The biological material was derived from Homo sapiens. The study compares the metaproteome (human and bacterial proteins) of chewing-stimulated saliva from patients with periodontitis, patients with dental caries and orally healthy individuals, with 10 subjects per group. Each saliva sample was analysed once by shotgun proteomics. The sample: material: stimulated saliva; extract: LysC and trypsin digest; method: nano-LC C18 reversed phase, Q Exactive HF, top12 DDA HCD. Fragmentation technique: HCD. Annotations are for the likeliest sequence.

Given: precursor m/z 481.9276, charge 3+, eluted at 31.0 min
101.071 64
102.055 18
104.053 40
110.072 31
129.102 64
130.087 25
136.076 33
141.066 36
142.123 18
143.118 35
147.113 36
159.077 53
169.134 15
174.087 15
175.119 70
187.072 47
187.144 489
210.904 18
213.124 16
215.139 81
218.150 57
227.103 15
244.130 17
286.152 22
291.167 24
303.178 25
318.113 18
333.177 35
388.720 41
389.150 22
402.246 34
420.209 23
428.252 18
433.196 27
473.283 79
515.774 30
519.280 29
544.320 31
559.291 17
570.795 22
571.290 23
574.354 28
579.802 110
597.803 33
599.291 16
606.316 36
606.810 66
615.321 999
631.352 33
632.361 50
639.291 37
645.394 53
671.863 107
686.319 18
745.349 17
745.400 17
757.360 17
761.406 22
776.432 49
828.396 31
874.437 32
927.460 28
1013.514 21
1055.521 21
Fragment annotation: Imm-Q at 101.071, Imm-E at 102.055, internal-SA-H2O at 141.066, internal-SA at 159.077, y1 at 175.119, a2 at 187.144, b2 at 215.139, y2-NH3 at 286.152, y2 at 303.178, y3 at 402.246, y4 at 473.283, y9 2+ at 515.774, y5 at 544.320, y10-H2O 2+ at 570.795, y10 2+ at 579.802, y11-H2O 2+ at 606.316, y11-NH3 2+ at 606.810, y11 2+ at 615.321, y6 at 631.352, y12 2+ at 671.863, y7 at 745.400, y8 at 874.437, y9-NH3 at 1013.514
Best match: TLAQRENSAAVQR
Match confidence: 99%
Competing matches: nothing close
Formula: C58H102N22O21; Monoisotopic mass: 1442.7590 Da; Precursor error: +1.4 ppm; Matched intensity: 68%; Neutral mass: 1442.761 Da